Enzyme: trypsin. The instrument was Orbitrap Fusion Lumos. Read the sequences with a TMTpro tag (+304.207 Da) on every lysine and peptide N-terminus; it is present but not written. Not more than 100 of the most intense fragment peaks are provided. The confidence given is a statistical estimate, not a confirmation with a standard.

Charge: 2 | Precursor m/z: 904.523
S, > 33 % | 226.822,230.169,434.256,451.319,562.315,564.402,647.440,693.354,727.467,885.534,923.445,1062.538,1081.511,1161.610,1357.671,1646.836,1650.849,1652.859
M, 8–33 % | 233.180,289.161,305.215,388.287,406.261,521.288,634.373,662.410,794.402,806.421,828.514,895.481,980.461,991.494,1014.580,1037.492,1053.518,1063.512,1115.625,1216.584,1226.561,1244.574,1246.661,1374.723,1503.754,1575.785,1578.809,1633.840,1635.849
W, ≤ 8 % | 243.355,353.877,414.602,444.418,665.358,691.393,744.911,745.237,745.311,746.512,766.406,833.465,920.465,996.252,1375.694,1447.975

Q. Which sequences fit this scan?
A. {"TDLGDNAAVPVK": "confident, 99%"}

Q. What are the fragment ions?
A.
| m/z | ion |
|---|---|
| 451.319 | y1+ +K |
| 647.440 | y3+ +PV |
| 746.512 | y4+ +V |
| 406.261 | b1+ +T |
| 521.288 | b2+ +D |
| 634.373 | b3+ +L |
| 691.393 | b4+ +G |
| 806.421 | b5+ +D |
| 920.465 | b6+ +N |
| 991.494 | b7+ +A |
| 1062.538 | b8+ +A |
| 1161.610 | b9+ +V |
| 305.215 | cleaved tag |
Probable second peptide in the scan: EQMTEGTYLK (2+), giving b2+ 562.315, y2+ 564.402, b3+ 693.354, y3+ 727.467, b4+ 794.402, y4+ 828.514, y5+ 885.534, b5+ 923.445, b6+ 980.461, y6+ 1014.580, b7+ 1081.511, y7+ 1115.625, b8+ 1244.574, y8+ 1246.661, b9+ 1357.671, y9+ 1374.723